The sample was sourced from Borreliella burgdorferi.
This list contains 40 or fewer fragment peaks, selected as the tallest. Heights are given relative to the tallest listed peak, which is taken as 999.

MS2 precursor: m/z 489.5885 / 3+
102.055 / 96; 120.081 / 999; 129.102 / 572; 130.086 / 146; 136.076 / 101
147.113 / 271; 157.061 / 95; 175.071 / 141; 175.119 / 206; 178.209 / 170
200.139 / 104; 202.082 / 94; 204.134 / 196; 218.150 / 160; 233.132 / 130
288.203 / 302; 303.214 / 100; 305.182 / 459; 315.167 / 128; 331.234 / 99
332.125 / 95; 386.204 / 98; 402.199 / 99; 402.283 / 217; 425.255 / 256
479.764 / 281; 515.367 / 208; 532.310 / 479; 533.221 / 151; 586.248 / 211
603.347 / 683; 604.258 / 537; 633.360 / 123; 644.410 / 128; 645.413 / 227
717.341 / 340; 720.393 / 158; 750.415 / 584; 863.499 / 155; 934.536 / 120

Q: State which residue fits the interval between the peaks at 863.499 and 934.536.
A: Measured gap 71.037 versus residue mass 71.037: a match to alanine (A).

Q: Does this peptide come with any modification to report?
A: Yes, specifically deamidation on N1.

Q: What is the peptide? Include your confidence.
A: {"N[Deamidated]SSDKAIFASNLAK": "99%"}

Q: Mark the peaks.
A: [(147.11, "y1"), (218.15, "y2"), (331.23, "y3"), (532.31, "y5"), (603.35, "y6"), (750.42, "y7"), (863.50, "y8"), (934.54, "y9"), (533.22, "b5"), (604.26, "b6"), (717.34, "b7"), (129.10, "y1-H2O"), (130.09, "y1-NH3"), (200.14, "y2-H2O"), (586.25, "b6-H2O"), (175.07, "a2"), (202.08, "internal SN"), (315.17, "internal DKA"), (386.20, "internal ASNL"), (402.20, "internal SDKA"), (120.08, "Imm-F")]

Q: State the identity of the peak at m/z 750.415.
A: Peak m/z 750.415 -> y7: the last 7 residues (FASNLAK), charge 1+.